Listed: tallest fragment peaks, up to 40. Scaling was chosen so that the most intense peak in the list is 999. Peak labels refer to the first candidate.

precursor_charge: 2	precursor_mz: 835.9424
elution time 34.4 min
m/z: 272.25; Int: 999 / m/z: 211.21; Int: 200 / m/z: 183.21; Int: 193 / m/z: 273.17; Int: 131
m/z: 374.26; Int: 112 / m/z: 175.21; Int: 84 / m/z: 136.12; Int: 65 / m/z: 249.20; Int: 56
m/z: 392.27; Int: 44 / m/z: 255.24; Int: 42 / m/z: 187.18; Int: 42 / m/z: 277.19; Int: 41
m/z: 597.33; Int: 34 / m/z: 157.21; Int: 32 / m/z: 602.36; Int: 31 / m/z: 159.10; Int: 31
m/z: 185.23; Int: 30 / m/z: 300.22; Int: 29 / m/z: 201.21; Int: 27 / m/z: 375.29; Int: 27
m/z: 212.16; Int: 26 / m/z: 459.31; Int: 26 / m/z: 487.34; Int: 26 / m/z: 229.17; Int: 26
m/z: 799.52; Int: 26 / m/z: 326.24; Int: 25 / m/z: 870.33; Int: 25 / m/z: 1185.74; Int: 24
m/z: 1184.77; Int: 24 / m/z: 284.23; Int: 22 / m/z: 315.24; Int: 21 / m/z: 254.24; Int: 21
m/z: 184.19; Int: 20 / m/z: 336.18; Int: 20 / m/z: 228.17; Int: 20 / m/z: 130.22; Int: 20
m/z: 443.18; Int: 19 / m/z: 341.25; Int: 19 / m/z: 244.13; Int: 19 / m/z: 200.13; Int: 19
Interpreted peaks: 175.21 is y(1); 272.25 is y(2); 597.33 is y(5); 799.52 is y(7); 1184.77 is y(11); 211.21 is b(2); 374.26 is b(3); 487.34 is b(4); 602.36 is b(5); 157.21 is y(1)-18; 254.24 is y(2)-18; 255.24 is y(2)-17; 183.21 is a(2); 459.31 is a(4); 136.12 is imm(Y); 375.29 is b(3) M+1
Likeliest peptide: PLYLDAQATTPIDPR
Confidence: firm, 99%
Close rivals: none found
Formula: C75H119N19O24 | Monoisotopic mass: 1669.8675 Da | Bond coverage: 8 of 14 | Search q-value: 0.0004 | Precursor neutral mass: 1669.870 Da

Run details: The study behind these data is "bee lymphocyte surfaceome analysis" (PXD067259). The biological material was derived from Apis mellifera. Conditions of this sample: material: hemocytes; extract: cell-surface tryptic shaving peptides. Cleavage enzyme: trypsin. Fragmentation: HCD; instrument: Orbitrap Exploris 240. Expect fragment mass errors of up to 0.5 m/z.